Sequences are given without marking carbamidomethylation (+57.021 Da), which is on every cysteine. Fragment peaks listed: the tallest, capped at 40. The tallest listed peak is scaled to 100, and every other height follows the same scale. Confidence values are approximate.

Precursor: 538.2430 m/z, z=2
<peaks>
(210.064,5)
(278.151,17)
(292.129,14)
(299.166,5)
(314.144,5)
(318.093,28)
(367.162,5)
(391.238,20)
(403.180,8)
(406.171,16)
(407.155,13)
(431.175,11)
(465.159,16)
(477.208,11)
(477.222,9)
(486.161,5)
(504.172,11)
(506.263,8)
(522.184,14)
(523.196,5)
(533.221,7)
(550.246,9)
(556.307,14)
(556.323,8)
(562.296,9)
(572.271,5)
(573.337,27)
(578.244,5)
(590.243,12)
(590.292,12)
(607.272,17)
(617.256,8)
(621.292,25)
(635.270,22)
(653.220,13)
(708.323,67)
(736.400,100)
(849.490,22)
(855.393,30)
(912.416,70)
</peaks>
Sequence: YGFSDDIMK (prob. 0.99)
Chemical formula: C48H70N10O16S; Calculated monoisotopic mass: 1074.4692 Da; Mass error: +2.1 ppm; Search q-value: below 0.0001; Protein: Mitochondrial import inner membrane translocase subunit tim54 (tim54, O94624); Position in protein: 163-171; Protein's organism: Schizosaccharomyces pombe; Observed mass: 1074.471 Da
Interpreted peaks: 278.151 -> y2 +MK, 391.238 -> y3 +I, 506.263 -> y4 +D, 621.292 -> y5 +D, 708.323 -> y6 +S, 855.393 -> y7 +F, 912.416 -> y8 +G, 292.129 -> internal-GFS, 318.093 -> internal-SDD, 407.155 -> internal-GFSD, 431.175 -> internal-SDDI

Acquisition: Sample source (organism): Schizosaccharomyces pombe 927. The study identifies translational activators (Cbp7, Cbp8) and partners controlling Cytb and Cox1 synthesis in fission yeast mitochondria. cMyc-tagged Cbp7, Mrh5 and Ppr4 were immunoprecipitated from mitochondrial extracts, with an untagged wild type as control, and co-purifying proteins were identified by LC-MS/MS. Peptides were generated by digestion with trypsin. MS used: timsTOF Pro.